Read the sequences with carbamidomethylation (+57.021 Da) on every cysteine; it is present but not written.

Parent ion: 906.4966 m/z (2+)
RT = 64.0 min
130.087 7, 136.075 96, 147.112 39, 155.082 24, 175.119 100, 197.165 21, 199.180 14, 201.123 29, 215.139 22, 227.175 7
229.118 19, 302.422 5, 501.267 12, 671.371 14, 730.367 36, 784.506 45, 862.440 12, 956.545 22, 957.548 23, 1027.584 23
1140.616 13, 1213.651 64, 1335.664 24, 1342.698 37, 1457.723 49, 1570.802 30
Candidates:
  KILDEGQ[Deamidated]AGDNVGLLLR [95%]
Mods: deamidation on Q7; Theoretical neutral mass: 1810.9789 Da; Share of listed intensity explained: 59%; Backbone bonds with an ion: 8 of 16; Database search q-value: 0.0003; Observed mass: 1810.979 Da
Assignments:
175.119	y1
199.180	internal-IL-CO
201.123	internal-LD-CO
227.175	internal-IL
229.118	internal-LD
784.506	y7
956.545	y9
957.548	y9 isotope
1027.584	y10
1213.651	y12
1342.698	y13
1457.723	y14
1570.802	y15

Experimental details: Protease: trypsin. Mass spectrometer: Q Exactive.